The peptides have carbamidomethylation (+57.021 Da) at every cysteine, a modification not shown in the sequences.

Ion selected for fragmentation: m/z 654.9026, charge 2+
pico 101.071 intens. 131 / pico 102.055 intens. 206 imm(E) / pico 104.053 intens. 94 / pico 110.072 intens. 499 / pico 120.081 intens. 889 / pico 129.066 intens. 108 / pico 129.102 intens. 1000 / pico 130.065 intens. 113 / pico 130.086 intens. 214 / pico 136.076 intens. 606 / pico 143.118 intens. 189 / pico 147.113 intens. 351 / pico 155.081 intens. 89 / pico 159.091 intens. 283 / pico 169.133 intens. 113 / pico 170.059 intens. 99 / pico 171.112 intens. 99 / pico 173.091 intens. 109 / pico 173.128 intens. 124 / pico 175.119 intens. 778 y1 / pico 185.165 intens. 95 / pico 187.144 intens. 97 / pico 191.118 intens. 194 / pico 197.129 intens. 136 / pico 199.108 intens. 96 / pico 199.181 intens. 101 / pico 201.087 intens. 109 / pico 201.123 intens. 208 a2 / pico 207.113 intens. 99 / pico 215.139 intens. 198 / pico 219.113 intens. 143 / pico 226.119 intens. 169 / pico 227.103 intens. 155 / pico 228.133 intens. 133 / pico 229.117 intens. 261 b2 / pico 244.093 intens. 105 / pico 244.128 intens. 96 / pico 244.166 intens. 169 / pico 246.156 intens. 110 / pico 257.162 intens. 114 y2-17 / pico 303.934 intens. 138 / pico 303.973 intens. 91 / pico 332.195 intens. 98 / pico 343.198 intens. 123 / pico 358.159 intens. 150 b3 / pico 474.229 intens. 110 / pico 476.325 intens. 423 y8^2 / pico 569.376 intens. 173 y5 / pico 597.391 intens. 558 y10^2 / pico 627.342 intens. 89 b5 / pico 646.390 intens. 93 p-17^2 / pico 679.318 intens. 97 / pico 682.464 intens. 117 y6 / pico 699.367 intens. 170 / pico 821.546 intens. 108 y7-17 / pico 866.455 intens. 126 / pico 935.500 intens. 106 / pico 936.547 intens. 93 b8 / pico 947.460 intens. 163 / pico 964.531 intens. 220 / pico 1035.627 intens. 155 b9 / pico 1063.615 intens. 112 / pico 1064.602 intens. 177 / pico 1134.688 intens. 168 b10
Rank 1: DLEIRIPVVVR - 0.99
Mods: none
Mass error: -1.4 ppm
Cleavages seen: 8 of 10
Source protein: Succinate--CoA ligase [ADP-forming] subunit beta, mitochondrial (Sucla2, Q9Z2I9)

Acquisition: Sampled organism(s): Mus musculus. Proteins were cut into peptides with trypsin. Fragmentation was carried out by HCD, with Q Exactive HF as the instrument.